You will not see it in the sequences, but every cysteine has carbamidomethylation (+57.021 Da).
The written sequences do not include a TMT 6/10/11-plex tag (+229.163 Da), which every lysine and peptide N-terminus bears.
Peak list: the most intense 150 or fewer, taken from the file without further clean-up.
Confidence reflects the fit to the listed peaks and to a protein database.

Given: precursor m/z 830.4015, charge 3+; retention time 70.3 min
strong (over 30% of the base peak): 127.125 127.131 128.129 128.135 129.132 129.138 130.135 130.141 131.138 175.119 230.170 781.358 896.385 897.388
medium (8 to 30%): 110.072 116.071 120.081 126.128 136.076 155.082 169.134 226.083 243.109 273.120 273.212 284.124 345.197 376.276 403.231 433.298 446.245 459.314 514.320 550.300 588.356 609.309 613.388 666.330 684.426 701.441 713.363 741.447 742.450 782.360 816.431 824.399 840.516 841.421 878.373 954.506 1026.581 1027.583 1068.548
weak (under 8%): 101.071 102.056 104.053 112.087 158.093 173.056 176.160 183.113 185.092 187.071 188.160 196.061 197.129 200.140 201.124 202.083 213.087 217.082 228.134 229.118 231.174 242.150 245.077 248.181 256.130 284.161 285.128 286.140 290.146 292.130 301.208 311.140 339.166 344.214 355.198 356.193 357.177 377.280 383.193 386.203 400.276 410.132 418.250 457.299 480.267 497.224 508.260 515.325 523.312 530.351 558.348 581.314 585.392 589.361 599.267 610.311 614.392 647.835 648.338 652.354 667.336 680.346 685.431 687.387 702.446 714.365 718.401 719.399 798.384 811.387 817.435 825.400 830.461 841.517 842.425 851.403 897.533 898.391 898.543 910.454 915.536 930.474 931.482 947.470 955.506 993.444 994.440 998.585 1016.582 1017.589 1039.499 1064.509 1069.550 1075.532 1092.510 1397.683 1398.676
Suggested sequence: DTYGDDPVSNQNIQYFLDR
Match probability: 0.99
Other contenders: n/a
Modified residues: only the fixed ones; Monoisotopic mass: 2488.1709 Da; Explained intensity: 64%; Protein match: [Pyruvate dehydrogenase (acetyl-transferring)] kinase isozyme 2, mitochondrial (Pdk2, Q9JK42); Protein positions: 139-157; Organism: Mus musculus; Precursor neutral mass: 2488.183 Da; Stretches of unproven order: S9-Q11
What each peak is: y1 +R 175.12; y2 +D 290.15; y3 +L 403.23; y4 +F 550.30; y5 +Y 713.36; y6 +Q 841.42; y7 +I 954.51; y8 +N 1068.55; y11 +SNQ 1397.68; b1 +D 345.20; b2 +T 446.25; b3 +Y 609.31; b4 +G 666.33; b5 +D 781.36; b6 +D 896.39; b7 +P 993.44; b8 +V 1092.51; y1-NH3 158.09; y2-NH3 273.12; y3-NH3 386.20; b6-H2O 878.37; a2 418.25; a3 581.31; a8 1064.51; precursor-H2O+++ 824.40; int(PV-CO) 169.13; int(GD) 173.06; int(DP-CO) 185.09; int(PV) 197.13; int(NI-CO) 200.14; int(LD-CO) 201.12; int(SN) 202.08; int(DP) 213.09; int(NI) 228.13; int(LD) 229.12; int(IQ) 242.15; int(NQ) 243.11; int(PVS) 284.16; int(QY) 292.13; int(YF) 311.14; int(QNI) 356.19; immonium Q 101.07; immonium R-NH3 112.09; immonium F 120.08; immonium Y 136.08; tag ion 230.17; reporter 126.13; reporter 127.13; reporter 127.13; reporter 128.13; reporter 128.14; reporter 129.13; reporter 129.14; reporter 130.14; reporter 130.14; reporter 131.14; tag ion isotope 231.17; b3 isotope 610.31; b4 isotope 667.34; y5 isotope 714.37; b5 isotope 782.36; y6 isotope 842.43; b6 isotope 897.39; b6 2nd isotope 898.39; y7 isotope 955.51; b7 isotope 994.44; y8 isotope 1069.55; y11 isotope 1398.68
Likely co-fragmented peptide: AVNVAGVGEPGEVTDVIEM[+15.9949]K [z=3] - y1 376.28; b2 400.28; b3 514.32; y2 523.31; b4 613.39; y3 652.35; b5 684.43; b6 741.45; b7 840.52; b8 897.53; b9 1026.58

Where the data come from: The sample is from Mus musculus. The sample: material: skeletal muscle. The digestion used trypsin. The instrument in this experiment was Q Exactive HF.